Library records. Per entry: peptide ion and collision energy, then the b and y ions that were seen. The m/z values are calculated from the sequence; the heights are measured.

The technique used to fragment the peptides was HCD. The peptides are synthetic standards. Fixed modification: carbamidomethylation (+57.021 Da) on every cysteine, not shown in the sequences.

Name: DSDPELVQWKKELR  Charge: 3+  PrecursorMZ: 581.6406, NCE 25
#1 203.066/10% "b2+"
#2 288.203/3% "y2+"
#3 318.093/11% "b3+"
#4 494.290/2% "y7++"
#5 543.825/6% "y8++"
#6 545.341/1% "y4+"
#7 600.367/8% "y9++"
#8 664.888/8% "y10++"
#9 713.414/100% "y11++"
#10 770.928/27% "y12++"
#11 814.444/1% "y13++"

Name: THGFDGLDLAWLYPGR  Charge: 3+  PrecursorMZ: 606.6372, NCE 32
#1 165.100/1% "y3++"
#2 175.119/7% "y1+"
#3 232.140/2% "y2+"
#4 239.114/9% "b2+"
#5 246.632/1% "y4++"
#6 296.135/3% "b3+"
#7 329.193/39% "y3+"
#8 364.672/2% "b7++"
#9 396.214/3% "y6++"
#10 422.185/9% "b8++"
#11 443.204/3% "b4+"
#12 478.727/5% "b9++"
#13 492.257/100% "y4+"
#14 514.246/2% "b10++"
#15 558.231/6% "b5+"
#16 605.341/82% "y5+"
#17 607.285/3% "b11++"
#18 615.252/11% "b6+"
#19 728.336/10% "b7+"
#20 791.420/67% "y6+"
#21 843.363/75% "b8+"
#22 862.457/21% "y7+"
#23 956.447/21% "b9+"
#24 975.541/2% "y8+"
#25 1027.484/47% "b10+"
#26 1090.568/1% "y9+"
#27 1213.564/8% "b11+"

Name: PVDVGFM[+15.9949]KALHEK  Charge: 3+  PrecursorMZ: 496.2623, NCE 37
#1 147.113/69% "y1+"
#2 197.128/53% "b2+"
#3 207.111/4% "y3++"
#4 276.155/43% "y2+"
#5 312.155/100% "b3+"
#6 363.219/4% "y6++"
#7 411.224/20% "b4+"
#8 413.214/86% "y3+"
#9 436.737/16% "y7++"
#10 468.245/33% "b5+"
#11 481.244/4% "b9++"
#12 510.271/12% "y8++"
#13 526.298/43% "y4+"
#14 538.781/35% "y9++"
#15 588.316/31% "y10++"
#16 597.336/96% "y5+"
#17 615.314/16% "b6+"
#18 645.829/24% "y11++"
#19 695.363/16% "y12++"
#20 725.430/55% "y6+"
#21 872.466/22% "y7+"
#22 1019.534/6% "y8+"
#23 1076.556/24% "y9+"

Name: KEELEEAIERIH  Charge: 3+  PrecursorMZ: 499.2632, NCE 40
#1 156.077/100% "y1+"
#2 258.145/10% "b2+"
#3 269.161/20% "y2+"
#4 277.656/3% "y4++"
#5 334.198/13% "y5++"
#6 369.716/6% "y6++"
#7 387.187/11% "b3+"
#8 425.262/24% "y3+"
#9 434.238/3% "y7++"
#10 500.271/15% "b4+"
#11 554.305/96% "y4+"
#12 555.301/26% "y9++"
#13 614.314/7% "b10++"
#14 629.314/20% "b5+"
#15 667.389/61% "y5+"
#16 738.426/48% "y6+"
#17 758.357/14% "b6+"
#18 829.394/6% "b7+"
#19 867.468/30% "y7+"
#20 996.511/16% "y8+"
#21 1071.520/2% "b9+"
#22 1109.595/5% "y9+"